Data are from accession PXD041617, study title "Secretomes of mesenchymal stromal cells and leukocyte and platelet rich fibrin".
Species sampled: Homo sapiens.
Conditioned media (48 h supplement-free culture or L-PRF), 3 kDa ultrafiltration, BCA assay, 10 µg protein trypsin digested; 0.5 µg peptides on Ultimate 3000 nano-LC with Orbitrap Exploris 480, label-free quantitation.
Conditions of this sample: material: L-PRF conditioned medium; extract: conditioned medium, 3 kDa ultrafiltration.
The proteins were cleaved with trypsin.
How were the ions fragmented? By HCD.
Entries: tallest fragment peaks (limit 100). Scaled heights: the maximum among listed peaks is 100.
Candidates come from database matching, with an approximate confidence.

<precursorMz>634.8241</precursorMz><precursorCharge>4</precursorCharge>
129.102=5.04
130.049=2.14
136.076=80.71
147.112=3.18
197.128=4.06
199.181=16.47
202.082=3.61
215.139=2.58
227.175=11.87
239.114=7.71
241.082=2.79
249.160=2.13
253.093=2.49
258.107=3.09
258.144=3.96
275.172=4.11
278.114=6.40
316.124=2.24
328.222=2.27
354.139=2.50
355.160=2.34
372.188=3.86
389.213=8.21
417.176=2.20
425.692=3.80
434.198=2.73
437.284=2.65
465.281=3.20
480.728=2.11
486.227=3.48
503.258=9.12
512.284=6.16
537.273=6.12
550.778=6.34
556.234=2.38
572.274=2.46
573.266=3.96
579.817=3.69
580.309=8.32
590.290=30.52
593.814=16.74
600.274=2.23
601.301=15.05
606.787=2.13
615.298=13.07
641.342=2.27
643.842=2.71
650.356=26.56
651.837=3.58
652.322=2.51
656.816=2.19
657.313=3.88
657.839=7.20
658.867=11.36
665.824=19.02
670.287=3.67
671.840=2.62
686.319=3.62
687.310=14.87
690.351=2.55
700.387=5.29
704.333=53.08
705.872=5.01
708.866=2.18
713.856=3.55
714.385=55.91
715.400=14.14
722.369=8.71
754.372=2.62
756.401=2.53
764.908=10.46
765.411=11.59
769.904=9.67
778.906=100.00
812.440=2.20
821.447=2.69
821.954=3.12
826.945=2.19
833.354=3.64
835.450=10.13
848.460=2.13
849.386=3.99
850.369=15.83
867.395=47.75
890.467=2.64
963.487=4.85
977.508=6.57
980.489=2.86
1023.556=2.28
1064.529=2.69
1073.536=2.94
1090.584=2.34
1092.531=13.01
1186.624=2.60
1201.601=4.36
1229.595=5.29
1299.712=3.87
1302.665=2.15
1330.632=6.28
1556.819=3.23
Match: ILTHDSSIRYLQEIYNSNNQK (confidence 99%)
Modifications: none
Chemical formula: C110H174N32O37
Monoisotopic mass: 2535.2718 Da
Mass error: -1.8 ppm
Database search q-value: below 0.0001
Source protein: Fibrinogen gamma chain (FGG, P02679)
Location: 126-146
Protein's organism: Homo sapiens
Precursor neutral mass: 2535.267 Da
Specificity: one end was not made by the enzyme
Matched peaks:
| m/z | ion |
|---|---|
| 147.112 | y1 |
| 275.172 | y2 |
| 389.213 | y3 |
| 503.258 | y4 |
| 590.290 | y5 |
| 704.333 | y6 |
| 867.395 | y7 |
| 434.198 | y7(2+) |
| 227.175 | b2 |
| 328.222 | b3 |
| 465.281 | b4 |
| 580.309 | b5 |
| 754.372 | b7 |
| 1023.556 | b9 |
| 512.284 | b9(2+) |
| 1186.624 | b10 |
| 593.814 | b10(2+) |
| 1299.712 | b11 |
| 650.356 | b11(2+) |
| 714.385 | b12(2+) |
| 1556.819 | b13 |
| 778.906 | b13(2+) |
| 835.450 | b14(2+) |
| 129.102 | y1-H2O |
| 258.144 | y2-NH3 |
| 372.188 | y3-NH3 |
| 486.227 | y4-NH3 |
| 572.274 | y5-H2O |
| 573.266 | y5-NH3 |
| 686.319 | y6-H2O |
| 687.310 | y6-NH3 |
| 849.386 | y7-H2O |
| 850.369 | y7-NH3 |
| 425.692 | y7-NH3(2+) |
| 705.872 | b12-NH3(2+) |
| 769.904 | b13-H2O(2+) |
| 199.181 | a2 |
| 437.284 | a4 |
| 197.128 | internal LT-H2O |
| 202.082 | internal NS |
| 215.139 | internal LT |
| 239.114 | internal TH |
| 253.093 | internal HD |
| 258.107 | internal QE |
| 278.114 | internal YN |
| 316.124 | internal NSN |
| 354.139 | internal THD |
| 136.076 | immonium Y |